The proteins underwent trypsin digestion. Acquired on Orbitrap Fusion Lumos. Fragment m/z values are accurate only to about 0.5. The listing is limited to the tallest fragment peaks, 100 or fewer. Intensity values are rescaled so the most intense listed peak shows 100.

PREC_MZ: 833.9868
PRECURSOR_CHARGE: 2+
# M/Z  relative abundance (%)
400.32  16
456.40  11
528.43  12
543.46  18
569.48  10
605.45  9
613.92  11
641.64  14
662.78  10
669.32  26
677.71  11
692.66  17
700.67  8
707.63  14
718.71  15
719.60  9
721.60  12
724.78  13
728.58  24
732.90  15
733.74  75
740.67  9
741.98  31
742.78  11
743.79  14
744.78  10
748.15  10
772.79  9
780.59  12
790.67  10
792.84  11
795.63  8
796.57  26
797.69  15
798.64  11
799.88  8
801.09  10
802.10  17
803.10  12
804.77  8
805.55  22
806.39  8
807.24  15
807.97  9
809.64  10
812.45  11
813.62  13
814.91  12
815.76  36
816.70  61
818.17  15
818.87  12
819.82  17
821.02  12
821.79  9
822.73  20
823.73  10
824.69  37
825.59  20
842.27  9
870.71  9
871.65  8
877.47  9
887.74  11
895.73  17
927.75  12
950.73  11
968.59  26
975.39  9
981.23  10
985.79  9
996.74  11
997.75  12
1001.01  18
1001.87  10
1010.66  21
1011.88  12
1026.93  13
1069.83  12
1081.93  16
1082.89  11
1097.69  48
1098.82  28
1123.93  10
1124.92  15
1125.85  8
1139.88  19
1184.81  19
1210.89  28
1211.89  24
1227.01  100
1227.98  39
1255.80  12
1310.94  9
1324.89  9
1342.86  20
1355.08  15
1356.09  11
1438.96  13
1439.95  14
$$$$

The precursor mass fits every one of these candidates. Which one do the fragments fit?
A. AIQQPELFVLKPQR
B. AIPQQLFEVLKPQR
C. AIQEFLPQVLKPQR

It's A: AIQQPELFVLKPQR. b and y ions matched in the spectrum: 16 for A, 9 for B and 12 for C.

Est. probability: 99%
Peak annotations: y3 400.32 | y4 528.43 | y5 641.64 | y6 740.67 | y7 887.74 | y8 1001.01 | y10 1227.01 | y11 1355.08 | y12++ 741.98 | b7 780.59 | b8 927.75 | b9 1026.93 | b10 1139.88 | prec-H2O++ 824.69 | y8 iso1 1001.87 | y10 iso1 1227.98 | y11 iso1 1356.09